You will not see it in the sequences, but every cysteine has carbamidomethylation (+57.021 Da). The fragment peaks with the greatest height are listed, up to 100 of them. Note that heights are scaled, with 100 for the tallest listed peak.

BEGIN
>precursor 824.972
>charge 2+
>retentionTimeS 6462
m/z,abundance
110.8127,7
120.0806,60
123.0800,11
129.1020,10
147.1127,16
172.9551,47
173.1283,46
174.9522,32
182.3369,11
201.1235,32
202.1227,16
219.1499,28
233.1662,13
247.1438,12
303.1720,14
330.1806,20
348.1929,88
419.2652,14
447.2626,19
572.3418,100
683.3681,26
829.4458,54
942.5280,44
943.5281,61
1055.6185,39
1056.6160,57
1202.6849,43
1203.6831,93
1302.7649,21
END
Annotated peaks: 147.11 -> y_1, 572.34 -> y_5, 829.45 -> y_7, 942.53 -> y_8, 1055.62 -> y_9, 1202.68 -> y_10, 201.12 -> b_2, 348.19 -> b_3, 447.26 -> b_4, 129.10 -> y_1-H2O, 683.37 -> y_6-NH3, 330.18 -> b_3-H2O, 173.13 -> a_2, 419.27 -> a_4, 219.15 -> int. FV-CO, 247.14 -> int. FV, 120.08 -> imm F
Putative IDs: {"SLFVFLIEQPSQLK": 0.99}
Explained intensity: 63%
Bond coverage: 8 of 13
Protein match: Uncharacterized protein (KIW84_011554, A0A9D5BF98)
Neutral mass: 1647.929 Da
Stretches of unproven order: S1-L2, E8-Q9, P10-L13

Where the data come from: The specimen is from Lathyrus oleraceus. Sample conditions: material: chloroplast membrane fraction; extract: sucrose gradient membrane fraction, in-gel tryptic digest. Digest: trypsin. The data come from Orbitrap Eclipse.